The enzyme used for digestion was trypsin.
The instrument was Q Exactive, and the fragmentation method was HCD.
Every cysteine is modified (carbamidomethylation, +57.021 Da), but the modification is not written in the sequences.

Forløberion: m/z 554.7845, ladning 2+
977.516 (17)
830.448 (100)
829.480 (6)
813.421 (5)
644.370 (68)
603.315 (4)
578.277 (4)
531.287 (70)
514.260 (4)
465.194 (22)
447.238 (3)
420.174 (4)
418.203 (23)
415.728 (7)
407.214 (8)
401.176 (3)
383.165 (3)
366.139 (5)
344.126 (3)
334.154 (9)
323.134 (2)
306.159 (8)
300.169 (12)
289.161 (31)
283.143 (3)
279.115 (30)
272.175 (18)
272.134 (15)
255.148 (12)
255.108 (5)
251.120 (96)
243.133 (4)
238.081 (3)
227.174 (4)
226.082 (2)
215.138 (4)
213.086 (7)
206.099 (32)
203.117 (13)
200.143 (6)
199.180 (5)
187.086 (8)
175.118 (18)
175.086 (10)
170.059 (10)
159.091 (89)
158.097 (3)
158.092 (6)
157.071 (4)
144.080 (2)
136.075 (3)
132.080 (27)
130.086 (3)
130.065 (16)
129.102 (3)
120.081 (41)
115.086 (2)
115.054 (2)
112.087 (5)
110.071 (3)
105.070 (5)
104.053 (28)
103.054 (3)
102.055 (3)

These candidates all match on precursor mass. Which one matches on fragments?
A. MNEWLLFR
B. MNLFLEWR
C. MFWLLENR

C (MFWLLENR).

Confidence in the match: confident
Annotated peaks:
- 102.055: imm. E
- 104.053: imm. M
- 112.087: imm. R-NH3
- 120.081: imm. F
- 158.092: y(1)-NH3
- 159.091: imm. W
- 175.118: y(1)
- 199.180: LL-CO internal
- 215.138: LE-CO internal
- 227.174: LL internal
- 243.133: LE internal
- 251.120: a(2)
- 272.134: y(2)-NH3
- 272.175: WL-CO internal
- 279.115: b(2)
- 289.161: y(2)
- 300.169: WL internal
- 306.159: FW-CO internal
- 334.154: FW internal
- 401.176: y(3)-NH3
- 407.214: y(6)-NH3++
- 415.728: y(6)++
- 418.203: y(3)
- 447.238: FWL internal
- 465.194: b(3)
- 514.260: y(4)-NH3
- 531.287: y(4)
- 578.277: b(4)
- 644.370: y(5)
- 813.421: y(6)-NH3
- 830.448: y(6)
- 977.516: y(7)